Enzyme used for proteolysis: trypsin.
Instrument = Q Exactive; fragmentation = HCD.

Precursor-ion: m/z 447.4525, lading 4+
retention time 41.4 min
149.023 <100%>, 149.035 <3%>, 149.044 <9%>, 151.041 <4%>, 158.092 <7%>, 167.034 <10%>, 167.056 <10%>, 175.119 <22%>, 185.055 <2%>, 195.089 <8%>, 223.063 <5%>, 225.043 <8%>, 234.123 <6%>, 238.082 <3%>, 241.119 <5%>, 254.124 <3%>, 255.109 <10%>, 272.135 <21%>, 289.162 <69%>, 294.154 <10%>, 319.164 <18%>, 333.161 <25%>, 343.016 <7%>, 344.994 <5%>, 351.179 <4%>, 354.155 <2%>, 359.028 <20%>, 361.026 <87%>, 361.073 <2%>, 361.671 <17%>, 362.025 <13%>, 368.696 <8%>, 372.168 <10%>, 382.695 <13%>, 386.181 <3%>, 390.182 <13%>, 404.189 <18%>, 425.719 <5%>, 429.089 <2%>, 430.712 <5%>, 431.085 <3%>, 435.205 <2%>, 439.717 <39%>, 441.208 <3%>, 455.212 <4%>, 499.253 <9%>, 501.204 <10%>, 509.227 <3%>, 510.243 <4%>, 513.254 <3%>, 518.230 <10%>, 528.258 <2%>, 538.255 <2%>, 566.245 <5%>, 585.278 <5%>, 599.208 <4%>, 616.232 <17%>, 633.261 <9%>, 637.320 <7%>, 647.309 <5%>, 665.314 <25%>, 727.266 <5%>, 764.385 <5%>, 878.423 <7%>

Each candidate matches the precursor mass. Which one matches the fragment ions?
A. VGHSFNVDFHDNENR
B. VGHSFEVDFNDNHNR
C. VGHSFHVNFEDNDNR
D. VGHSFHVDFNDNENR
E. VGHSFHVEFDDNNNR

Choice C (VGHSFHVNFEDNDNR).

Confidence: 0.99
Fragment ions: 175.119 (y1); 289.162 (y2); 404.189 (y3); 518.230 (y4); 633.261 (y5); 294.154 (b3); 528.258 (b5); 665.314 (b6); 333.161 (b6²⁺); 764.385 (b7); 382.695 (b7²⁺); 878.423 (b8); 439.717 (b8²⁺); 513.254 (b9²⁺); 158.092 (y1-NH3); 272.135 (y2-NH3); 386.181 (y3-H2O); 501.204 (y4-NH3); 616.232 (y5-NH3); 510.243 (b5-H2O); 647.309 (b6-H2O); 430.712 (b8-H2O²⁺); 637.320 (a6); 195.089 (GH internal); 351.179 (HVN internal); 354.155 (HSF-H2O internal); 372.168 (HSF internal); 509.227 (HSFH internal)